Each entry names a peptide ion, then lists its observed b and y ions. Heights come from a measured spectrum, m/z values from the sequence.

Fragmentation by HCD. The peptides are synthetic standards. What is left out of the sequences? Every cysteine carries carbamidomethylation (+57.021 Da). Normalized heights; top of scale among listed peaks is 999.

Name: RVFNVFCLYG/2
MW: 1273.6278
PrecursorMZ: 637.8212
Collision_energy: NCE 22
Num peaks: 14
239.103 470 y2
352.187 70 y3
382.216 40 b6 2+
403.245 20 b3
462.231 260 b7 2+
512.217 70 y4
517.288 20 b4
518.773 280 b8 2+
600.305 210 b9 2+
616.357 140 b5
659.286 40 y5
763.425 170 b6
923.456 310 b7
1036.540 999 b8

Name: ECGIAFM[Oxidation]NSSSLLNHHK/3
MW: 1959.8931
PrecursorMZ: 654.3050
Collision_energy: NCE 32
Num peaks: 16
147.113 666 y1
284.172 509 y2
290.081 274 b2
347.102 274 b3
421.231 235 y3
535.274 392 y4
568.794 137 y10 2+
642.312 548 y11 2+
648.358 470 y5
715.846 744 y12 2+
751.364 999 y13 2+
836.417 568 y15 2+
848.474 333 y7
935.506 529 y8
1022.538 392 y9
1136.581 509 y10

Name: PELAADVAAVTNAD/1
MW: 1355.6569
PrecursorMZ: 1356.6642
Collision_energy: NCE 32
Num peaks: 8
227.103 460 b2
340.187 679 b3
411.224 549 b4
482.261 410 b5
597.288 999 b6
696.356 300 b7
767.393 350 b8
838.430 260 b9

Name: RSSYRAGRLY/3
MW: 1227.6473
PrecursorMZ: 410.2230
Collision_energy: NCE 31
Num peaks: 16
182.081 637 y1
244.140 116 b2
290.166 72 y5 2+
295.165 116 y2
325.672 492 b5 2+
331.172 767 b3
361.191 72 b6 2+
368.217 58 y6 2+
389.701 130 b7 2+
449.748 87 y7 2+
467.752 72 b8 2+
493.264 376 y8 2+
494.236 420 b4
508.288 536 y4
536.780 999 y9 2+
579.325 956 y5

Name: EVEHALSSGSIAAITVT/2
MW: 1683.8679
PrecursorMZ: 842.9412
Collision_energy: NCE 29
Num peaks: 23
110.071 20 imm(H)
120.066 30 y1
219.134 150 y2
229.118 30 b2
320.182 90 y3
433.266 30 y4
495.220 70 b4
499.233 180 b10 2+
555.775 290 b11 2+
566.257 210 b5
591.293 999 b12 2+
626.812 559 b13 2+
679.341 290 b6
683.354 60 b14 2+
733.878 190 b15 2+
766.373 120 b7
853.405 50 b8
910.427 70 b9
997.458 440 b10
1110.543 190 b11
1181.580 500 b12
1252.617 629 b13
1365.701 170 b14

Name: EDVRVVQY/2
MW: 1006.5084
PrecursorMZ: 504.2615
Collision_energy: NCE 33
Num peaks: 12
182.081 999 y1
245.077 122 b2
300.161 44 b5 2+
310.140 111 y2
349.695 22 b6 2+
500.246 278 b4
599.315 411 b5
664.378 133 y5
698.383 877 b6
763.446 178 y6
826.442 533 b7
878.473 67 y7

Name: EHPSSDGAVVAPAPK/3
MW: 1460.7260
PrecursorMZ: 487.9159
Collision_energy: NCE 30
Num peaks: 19
147.113 100 y1
206.631 80 y4 2+
242.150 40 y5 2+
244.166 639 y2
267.109 120 b2
291.684 20 y6 2+
315.203 60 y3
341.218 20 y7 2+
364.162 10 b3
391.159 50 b8 2+
412.255 729 y4
440.693 10 b9 2+
483.293 669 y5
582.361 999 y6
653.253 50 b6
681.429 230 y7
710.274 360 b7
781.311 919 b8
880.380 340 b9

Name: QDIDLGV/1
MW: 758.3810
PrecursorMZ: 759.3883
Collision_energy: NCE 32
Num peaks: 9
118.086 30 y1
175.108 90 y2
244.093 999 b2
288.192 120 y3
357.177 539 b3
472.204 899 b4
516.303 30 y5
585.288 100 b5
642.309 130 b6

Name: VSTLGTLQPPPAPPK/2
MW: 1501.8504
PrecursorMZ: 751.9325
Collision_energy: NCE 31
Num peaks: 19
147.113 30 y1
187.108 20 b2
244.166 70 y2
288.155 50 b3
341.218 490 y3
401.239 20 b4
412.255 20 y4
509.308 70 y5
559.309 20 b6
606.361 210 y6
672.393 20 b7
703.414 999 y7
800.451 20 b8
831.472 80 y8
944.556 70 y9
1045.604 70 y10
1102.625 210 y11
1162.647 10 b12
1215.710 20 y12

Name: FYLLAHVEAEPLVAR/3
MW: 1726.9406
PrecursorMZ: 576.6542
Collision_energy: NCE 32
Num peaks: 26
175.119 150 y1
246.156 70 y2
278.184 240 y5 2+
311.139 420 b2
345.224 140 y3
424.223 70 b3
458.309 110 y4
487.261 20 b8 2+
555.361 729 y5
560.809 669 y10 2+
596.328 380 y11 2+
652.870 320 y12 2+
684.404 130 y6
709.412 999 y13 2+
745.403 50 b6
755.441 500 y7
790.943 420 y14 2+
844.472 30 b7
884.484 759 y8
973.514 40 b8
983.552 579 y9
1044.551 50 b9
1120.611 110 y10
1173.594 60 b10
1191.648 70 y11
1304.732 10 y12

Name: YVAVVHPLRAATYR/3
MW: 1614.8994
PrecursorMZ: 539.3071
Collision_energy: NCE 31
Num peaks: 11
175.119 30 y1
263.139 130 b2
334.176 70 b3
433.245 20 b4
474.275 90 y8 2+
542.804 130 y9 2+
592.338 210 y10 2+
641.873 170 y11 2+
669.372 40 b6
677.391 999 y12 2+
726.925 90 y13 2+